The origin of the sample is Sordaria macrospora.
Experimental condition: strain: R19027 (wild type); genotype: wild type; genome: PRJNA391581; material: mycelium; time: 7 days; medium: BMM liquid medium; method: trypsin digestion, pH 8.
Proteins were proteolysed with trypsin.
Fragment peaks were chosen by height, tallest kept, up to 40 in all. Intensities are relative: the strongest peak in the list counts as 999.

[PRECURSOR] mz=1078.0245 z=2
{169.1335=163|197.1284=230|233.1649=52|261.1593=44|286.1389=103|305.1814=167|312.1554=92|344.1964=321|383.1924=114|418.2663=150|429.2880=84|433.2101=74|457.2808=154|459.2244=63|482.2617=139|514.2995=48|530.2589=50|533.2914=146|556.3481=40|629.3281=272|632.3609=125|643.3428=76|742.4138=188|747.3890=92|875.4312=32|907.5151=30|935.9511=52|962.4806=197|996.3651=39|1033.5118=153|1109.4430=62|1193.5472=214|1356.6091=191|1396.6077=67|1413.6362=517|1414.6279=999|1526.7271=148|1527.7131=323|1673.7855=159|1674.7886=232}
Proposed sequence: VADPVFIGYC(+57.02)ASQDVDIGTK
Chance of being right: 99%
Close rivals: none close
Modified residues: carbamidomethylation on C10
Formula: C95H147N23O32S
Share of listed intensity explained: 65%
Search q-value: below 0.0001
Protein: UDP-N-acetylglucosamine diphosphorylase (SMACR_12608, A0A8S9A7S6)
Organism: Sordaria macrospora
Order not fixed by the main ion series: V1-D3, Y9-C10, A11-Q13, G18-K20
Annotated peaks: 169.1335 is internal PV-CO, 197.1284 is internal PV, 233.1649 is internal FI-CO, 261.1593 is internal FI, 286.1389 is b3, 305.1814 is y3, 312.1554 is internal DPV, 344.1964 is internal PVF, 383.1924 is b4, 418.2663 is y4, 457.2808 is internal PVFI, 459.2244 is internal DPVF, 482.2617 is b5, 514.2995 is internal PVFIG, 533.2914 is y5, 629.3281 is b6, 632.3609 is y6, 742.4138 is b7, 747.3890 is y7, 1033.5118 is y10, 1356.6091 is y12, 1396.6077 is y13-NH3, 1413.6362 is y13, 1526.7271 is y14, 1673.7855 is y15, 1674.7886 is y15 M+1